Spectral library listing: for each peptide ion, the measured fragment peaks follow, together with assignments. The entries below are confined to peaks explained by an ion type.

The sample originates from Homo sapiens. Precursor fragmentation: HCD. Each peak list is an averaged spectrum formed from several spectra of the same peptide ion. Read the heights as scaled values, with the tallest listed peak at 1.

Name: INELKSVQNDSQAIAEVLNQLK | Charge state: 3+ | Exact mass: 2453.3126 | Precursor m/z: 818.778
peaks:
129.102[0.97] y(1)-H2O
130.086[0.31] y(1)-NH3
147.112[0.31] y(1)
157.133[0.30] int. AI-CO
185.128[0.19] int. AI
201.122[0.39] int. EV-CO
211.108[0.13] b(2)-NH3
215.138[0.25] int. EL-CO
216.097[0.21] int. SQ
226.082[0.21] int. NE-H2O
228.134[0.54] b(2)
229.117[0.14] int. EV
243.108[0.26] int. QN
243.132[0.14] int. EL
244.092[0.29] int. NE
260.197[0.16] y(2)
300.156[0.17] int. AEV
329.185[0.14] a(3)
356.192[0.22] int. LNQ
357.177[0.53] b(3)
388.255[0.14] y(3)
470.256[0.13] b(4)
485.274[0.25] y(4)-NH3
502.298[0.42] y(4)
615.386[0.37] y(5)
714.456[0.29] y(6)
843.492[0.47] y(7)
914.532[1.00] y(8)
1027.615[0.32] y(9)
1098.658[0.25] y(10)
Chance of being right: 99%

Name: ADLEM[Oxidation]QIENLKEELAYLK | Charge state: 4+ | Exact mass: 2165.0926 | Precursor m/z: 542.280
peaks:
129.102[1.00] y(1)-H2O
130.086[0.28] y(1)-NH3
136.076[0.72] imm. Y
147.113[0.70] y(1)
148.114[0.11] y(1) 13C
159.076[0.29] a(2)
187.071[0.39] b(2)
215.139[0.16] int. LE-CO
242.187[0.12] y(2)-H2O
243.133[0.17] int. LE
260.197[0.43] y(2)
276.101[0.22] int. M[Oxidation]Q
390.169[0.16] int. LEM[Oxidation]
423.262[0.26] y(3)
429.200[0.23] b(4)
494.299[0.32] y(4)
607.387[0.20] y(5)
610.848[0.19] y(10) 2+
666.369[0.23] y(11)-H2O 2+
666.870[0.29] y(11)-NH3 2+
704.298[0.22] b(6)
865.474[0.32] y(7)
993.564[0.29] y(8)
Chance of being right: 99%

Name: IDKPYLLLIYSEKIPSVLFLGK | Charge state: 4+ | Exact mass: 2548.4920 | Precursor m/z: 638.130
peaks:
120.080[0.31] imm. F
129.102[1.00] y(1)-H2O
130.085[0.10] y(1)-NH3
136.075[0.47] imm. Y
147.111[0.19] y(1)
201.122[0.21] a(2)
204.133[0.30] y(2)
317.218[0.16] y(3)
371.226[0.07] int. EKI
374.207[0.23] int. PYL
397.245[0.07] int. IPSV
430.764[0.11] y(8) 2+
458.260[0.14] int. SEKI
464.286[0.23] y(4)
487.291[0.13] int. PYLL
577.372[0.17] y(5)
600.378[0.15] int. PYLLL
730.410[0.34] b(6)
740.922[0.13] y(13) 2+
825.481[0.08] b(7)-H2O
843.495[0.36] b(7)
860.518[0.61] y(8)
956.582[0.25] b(8)
973.615[0.14] y(9)
Chance of being right: 99%

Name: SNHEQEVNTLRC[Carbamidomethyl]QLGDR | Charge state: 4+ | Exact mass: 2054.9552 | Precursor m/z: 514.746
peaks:
102.055[0.06] imm. E
110.071[0.03] imm. H
133.043[0.03] imm. C(cam)
158.092[0.03] y(1)-NH3
175.118[0.26] y(1)
216.097[0.03] int. NT
339.141[0.05] b(3)
347.167[0.16] y(3)
363.146[0.05] b(6) 2+
452.725[0.04] y(7) 2+
460.251[0.11] y(4)
468.183[0.11] b(4)
509.266[0.12] y(8) 2+
559.790[0.30] y(9) 2+
579.216[0.04] b(5)-NH3
596.242[0.15] b(5)
607.807[0.15] y(10)-H2O 2+
608.302[0.30] y(10)-NH3 2+
616.812[1.00] y(10) 2+
657.834[0.07] y(11)-NH3 2+
658.336[0.07] y(11)-NH3 2+ 13C
666.348[0.19] y(11) 2+
697.292[0.04] a(6)
707.280[0.04] b(6)-H2O
708.258[0.07] b(6)-NH3
722.360[0.03] y(12)-NH3 2+
725.285[0.44] b(6)
730.865[0.03] y(12) 2+
731.369[0.04] y(12) 2+ 13C
748.339[0.05] y(6)
824.353[0.05] b(7)
Chance of being right: 99%